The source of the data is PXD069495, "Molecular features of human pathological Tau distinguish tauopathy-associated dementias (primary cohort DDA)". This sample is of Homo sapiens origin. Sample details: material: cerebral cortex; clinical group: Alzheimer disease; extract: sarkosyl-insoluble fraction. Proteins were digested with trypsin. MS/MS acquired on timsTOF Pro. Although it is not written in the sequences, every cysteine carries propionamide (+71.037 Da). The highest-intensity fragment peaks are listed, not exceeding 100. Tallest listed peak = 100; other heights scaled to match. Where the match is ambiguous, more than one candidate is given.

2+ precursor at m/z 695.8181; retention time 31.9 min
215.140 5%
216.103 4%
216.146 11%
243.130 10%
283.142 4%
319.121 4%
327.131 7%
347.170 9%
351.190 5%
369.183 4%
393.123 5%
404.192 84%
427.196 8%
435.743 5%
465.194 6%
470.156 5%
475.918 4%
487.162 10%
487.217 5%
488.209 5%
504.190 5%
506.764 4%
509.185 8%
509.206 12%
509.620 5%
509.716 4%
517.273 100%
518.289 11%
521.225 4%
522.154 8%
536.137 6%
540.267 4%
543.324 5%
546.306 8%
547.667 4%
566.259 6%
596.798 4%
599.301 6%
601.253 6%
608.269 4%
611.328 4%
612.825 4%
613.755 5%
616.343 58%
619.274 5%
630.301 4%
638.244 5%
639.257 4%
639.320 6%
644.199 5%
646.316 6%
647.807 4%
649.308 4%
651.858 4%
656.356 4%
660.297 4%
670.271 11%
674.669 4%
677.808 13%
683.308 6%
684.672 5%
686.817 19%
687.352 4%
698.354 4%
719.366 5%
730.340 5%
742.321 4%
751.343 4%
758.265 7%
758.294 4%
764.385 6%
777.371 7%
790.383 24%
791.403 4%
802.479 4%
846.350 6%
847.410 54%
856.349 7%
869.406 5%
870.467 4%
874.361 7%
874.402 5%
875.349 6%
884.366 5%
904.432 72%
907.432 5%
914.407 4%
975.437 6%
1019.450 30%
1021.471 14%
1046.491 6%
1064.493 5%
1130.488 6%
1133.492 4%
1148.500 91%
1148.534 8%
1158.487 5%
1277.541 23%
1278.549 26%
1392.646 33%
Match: LEEDGGCVIGGDR
Confidence: 99%
Formula: C55H91N17O23S | Precursor mass error: +1.6 ppm | Bond coverage: 10 of 12 | Protein match: Deubiquitinating protein VCPIP1 (VCPIP1, Q96JH7) | Protein positions: 391-403
Peak labels: {"a2": 215.140, "b2": 243.130, "y3": 347.170, "y4": 404.192, "y5": 517.273, "b6": 601.253, "y6": 616.343, "p-H2O++": 686.817, "y7": 790.383, "y8": 847.410, "b8-H2O": 856.349, "b8": 874.361, "y9": 904.432, "y10": 1019.450, "y11-H2O": 1130.488, "y11": 1148.500, "y12": 1277.541, "y12 M+1": 1278.549}